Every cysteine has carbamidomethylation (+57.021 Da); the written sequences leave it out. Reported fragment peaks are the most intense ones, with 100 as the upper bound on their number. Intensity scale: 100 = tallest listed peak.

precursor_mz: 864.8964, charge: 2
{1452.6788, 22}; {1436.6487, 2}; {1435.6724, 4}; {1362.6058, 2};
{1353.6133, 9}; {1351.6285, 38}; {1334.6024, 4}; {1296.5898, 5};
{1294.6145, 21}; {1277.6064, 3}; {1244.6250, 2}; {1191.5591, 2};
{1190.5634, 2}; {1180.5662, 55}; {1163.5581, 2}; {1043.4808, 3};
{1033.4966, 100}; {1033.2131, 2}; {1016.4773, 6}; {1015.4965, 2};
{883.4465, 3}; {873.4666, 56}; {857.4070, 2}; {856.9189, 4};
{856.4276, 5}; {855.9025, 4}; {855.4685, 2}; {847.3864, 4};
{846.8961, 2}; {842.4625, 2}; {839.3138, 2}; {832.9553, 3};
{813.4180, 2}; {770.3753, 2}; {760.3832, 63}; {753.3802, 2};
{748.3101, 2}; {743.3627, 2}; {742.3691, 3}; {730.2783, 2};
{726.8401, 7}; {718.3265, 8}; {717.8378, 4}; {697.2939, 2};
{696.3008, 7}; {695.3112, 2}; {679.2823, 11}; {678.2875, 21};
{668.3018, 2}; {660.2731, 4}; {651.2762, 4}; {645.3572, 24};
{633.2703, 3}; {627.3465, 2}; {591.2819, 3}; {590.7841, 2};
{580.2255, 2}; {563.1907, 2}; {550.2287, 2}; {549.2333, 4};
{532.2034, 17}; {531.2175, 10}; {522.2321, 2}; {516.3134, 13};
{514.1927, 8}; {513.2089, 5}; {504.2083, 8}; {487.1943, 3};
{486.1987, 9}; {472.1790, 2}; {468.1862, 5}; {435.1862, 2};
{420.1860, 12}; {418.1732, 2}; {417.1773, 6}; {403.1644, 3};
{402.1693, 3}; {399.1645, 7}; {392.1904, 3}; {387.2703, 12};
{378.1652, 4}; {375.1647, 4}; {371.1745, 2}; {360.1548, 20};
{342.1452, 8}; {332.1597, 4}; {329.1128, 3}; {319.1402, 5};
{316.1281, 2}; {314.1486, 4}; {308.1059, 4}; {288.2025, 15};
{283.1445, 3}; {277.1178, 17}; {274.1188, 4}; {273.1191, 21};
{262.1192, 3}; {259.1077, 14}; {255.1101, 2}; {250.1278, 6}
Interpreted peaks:
m/z 288.2025: y2 +LR
m/z 387.2703: y3 +V
m/z 516.3134: y4 +E
m/z 645.3572: y5 +E
m/z 760.3832: y6 +D
m/z 873.4666: y7 +I
m/z 1033.4966: y8 +C
m/z 1180.5662: y9 +F
m/z 590.7841: y9 2+
m/z 1294.6145: y10 +N
m/z 1351.6285: y11 +G
m/z 1452.6788: y12 +T
m/z 726.8401: y12 2+
m/z 277.1178: b2 +EF
m/z 378.1652: b3 +T
m/z 435.1862: b4 +G
m/z 549.2333: b5 +N
m/z 696.3008: b6 +F
m/z 627.3465: y5-H2O
m/z 742.3691: y6-H2O
m/z 743.3627: y6-NH3
m/z 1016.4773: y8-NH3
m/z 1334.6024: y11-NH3
m/z 717.8378: y12-H2O 2+
m/z 718.3265: y12-NH3 2+
m/z 259.1077: b2-H2O
m/z 360.1548: b3-H2O
m/z 417.1773: b4-H2O
m/z 531.2175: b5-H2O
m/z 532.2034: b5-NH3
m/z 678.2875: b6-H2O
m/z 668.3018: a6
m/z 255.1101: int. TGN-H2O
m/z 262.1192: int. NF
m/z 273.1191: int. TGN
m/z 308.1059: int. FC
m/z 319.1402: int. GNF
m/z 420.1860: int. FTGN
Peptide call: EFTGNFCIDEEVLR [high, 99%]
Formula: C75H113N19O26S
Calculated monoisotopic mass: 1727.7825 Da
Precursor mass error: -2.5 ppm
Backbone bonds with an ion: 11 of 13
Neutral mass: 1727.778 Da

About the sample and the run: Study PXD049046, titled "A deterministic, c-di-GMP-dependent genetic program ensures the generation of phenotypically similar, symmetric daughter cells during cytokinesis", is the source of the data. The origin of the sample is Myxococcus xanthus. Sample details: material: cells; treatment: biotin 100 µM and cephalexin 35 µg/ml; time: 4 h; medium: 1% CTT liquid medium; extract: streptavidin enrichment of biotinylated proteins, on-bead tryptic digest. enzyme=trypsin. Fragmentation by HCD; spectra measured on Orbitrap Exploris 480.